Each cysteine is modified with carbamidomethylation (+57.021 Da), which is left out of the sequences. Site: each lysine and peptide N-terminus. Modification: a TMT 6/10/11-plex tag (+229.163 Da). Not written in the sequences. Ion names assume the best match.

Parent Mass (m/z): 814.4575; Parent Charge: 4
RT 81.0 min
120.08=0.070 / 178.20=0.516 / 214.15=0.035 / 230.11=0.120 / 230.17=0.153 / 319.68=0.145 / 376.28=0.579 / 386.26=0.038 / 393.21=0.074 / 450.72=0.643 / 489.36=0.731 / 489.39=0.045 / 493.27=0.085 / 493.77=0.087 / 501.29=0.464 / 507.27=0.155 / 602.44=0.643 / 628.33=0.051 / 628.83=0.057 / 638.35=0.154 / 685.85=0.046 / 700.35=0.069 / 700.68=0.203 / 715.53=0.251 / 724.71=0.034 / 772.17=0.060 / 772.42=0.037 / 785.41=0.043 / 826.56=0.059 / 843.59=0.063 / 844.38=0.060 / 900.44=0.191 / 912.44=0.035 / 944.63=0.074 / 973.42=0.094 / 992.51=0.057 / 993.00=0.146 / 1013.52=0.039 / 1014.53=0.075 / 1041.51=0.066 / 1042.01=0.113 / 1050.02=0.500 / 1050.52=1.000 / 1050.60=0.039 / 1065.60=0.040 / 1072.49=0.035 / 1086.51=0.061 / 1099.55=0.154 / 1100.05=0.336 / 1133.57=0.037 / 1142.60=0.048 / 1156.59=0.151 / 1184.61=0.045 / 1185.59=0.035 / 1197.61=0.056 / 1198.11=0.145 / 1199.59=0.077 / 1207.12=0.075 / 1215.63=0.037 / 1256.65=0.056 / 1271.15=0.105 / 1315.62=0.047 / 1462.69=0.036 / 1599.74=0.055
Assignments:
120.08	F immonium
230.11	internal-TQ
230.17	intact tag
319.68	b4(2+)
376.28	y1
386.26	b2
393.21	b5(2+)
450.72	b6(2+)
489.36	y2
501.29	b3
507.27	b7(2+)
602.44	y3
628.33	b9(2+)
628.83	b9(2+) isotope
638.35	b4
700.35	b16(3+)
715.53	y4
785.41	b5
826.56	y5-NH3
843.59	y5
900.44	b6
944.63	y6
992.51	b15(2+)
1013.52	b7
1041.51	b16-NH3(2+)
1042.01	b16-NH3(2+) isotope
1050.02	b16(2+)
1050.52	b16(2+) isotope
1099.55	b17(2+)
1100.05	b17(2+) isotope
1197.61	b19-H2O(2+)
1198.11	b19-NH3(2+)
Interpretation: GVDHFDIIENLTREDDVLTQIILK
Reliability: 99%
Mods: only the fixed ones
Formula: C140[13C]8H242N34[15N]2O45
Monoisotopic mass: 3253.7964 Da
Precursor mass error: +1.4 ppm
Share of listed intensity explained: 74%
Bonds covered: 16 of 23
Source protein: Kynurenine formamidase (Afmid, Q8K4H1)
Position in protein: 276-299
Precursor neutral mass: 3253.801 Da

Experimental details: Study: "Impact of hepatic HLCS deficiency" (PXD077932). In terms of species, the sample is from Mus musculus. Recorded for this sample: run type: fraction series; material: liver; genotype: Hlcs floxed; time: 24 h fasted; tmt mix: eGFP-injected control and iCre-injected Hlcs liver knockout; fraction: 7. Proteolysis: trypsin. Fragment spectra were generated by HCD and measured on Orbitrap Fusion Lumos.